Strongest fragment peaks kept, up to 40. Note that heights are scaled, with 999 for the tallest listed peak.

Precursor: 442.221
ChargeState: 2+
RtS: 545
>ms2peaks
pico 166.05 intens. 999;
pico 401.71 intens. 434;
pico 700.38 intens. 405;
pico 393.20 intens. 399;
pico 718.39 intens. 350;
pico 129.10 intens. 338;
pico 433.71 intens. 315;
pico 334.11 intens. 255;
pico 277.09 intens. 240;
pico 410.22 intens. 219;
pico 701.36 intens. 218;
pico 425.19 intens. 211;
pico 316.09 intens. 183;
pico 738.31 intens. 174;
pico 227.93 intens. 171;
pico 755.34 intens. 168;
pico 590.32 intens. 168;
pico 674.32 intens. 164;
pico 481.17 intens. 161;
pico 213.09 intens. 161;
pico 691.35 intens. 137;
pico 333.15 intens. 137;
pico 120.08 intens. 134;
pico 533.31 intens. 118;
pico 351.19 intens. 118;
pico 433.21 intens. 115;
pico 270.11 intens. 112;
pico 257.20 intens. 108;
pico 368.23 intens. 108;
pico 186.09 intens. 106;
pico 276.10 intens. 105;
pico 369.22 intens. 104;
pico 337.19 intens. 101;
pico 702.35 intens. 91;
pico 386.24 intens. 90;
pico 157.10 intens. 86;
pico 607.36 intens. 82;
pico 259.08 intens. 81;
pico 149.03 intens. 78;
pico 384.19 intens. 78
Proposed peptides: {"KKEFGQM[Oxidation]": "firm, 99%"}
Molecular formula: C38H62N10O12S
Monoisotopic mass: 882.4269 Da
Intensity explained: 65%
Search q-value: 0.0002
Source protein: medium-chain acyl-CoA ligase (Acsm1, A0AAX6PPW5)
Protein's organism: Heterocephalus glaber
Residues whose order the peaks leave open: none
Peaks accounted for:
166.05	y1
700.38	b6-H2O
718.39	b6
433.71	precursor-NH3 2+
334.11	y3-NH3
277.09	y2-NH3
410.22	precursor-CH4SO 2+
701.36	b6-NH3
738.31	y6-NH3
755.34	y6
590.32	b5
481.17	y4-NH3
691.35	y6-CH4SO
333.15	FGQ internal
120.08	imm F
533.31	b4
351.19	b6-NH3 2+
433.21	precursor-H2O 2+
257.20	b2
368.23	b3-H2O
186.09	GQ internal
276.10	y2-H2O
369.22	b3-NH3
386.24	b3

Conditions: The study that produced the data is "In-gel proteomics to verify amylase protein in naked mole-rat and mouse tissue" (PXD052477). Species in the dataset: Mus musculus and Heterocephalus glaber. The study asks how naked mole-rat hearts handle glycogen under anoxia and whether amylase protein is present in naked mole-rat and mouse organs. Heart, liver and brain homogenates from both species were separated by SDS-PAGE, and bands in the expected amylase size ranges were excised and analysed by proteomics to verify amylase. Sample details: extract: in-gel tryptic digest. Proteolysis was carried out with trypsin. Peptides were fragmented with HCD and the spectra were recorded on Orbitrap Exploris 480.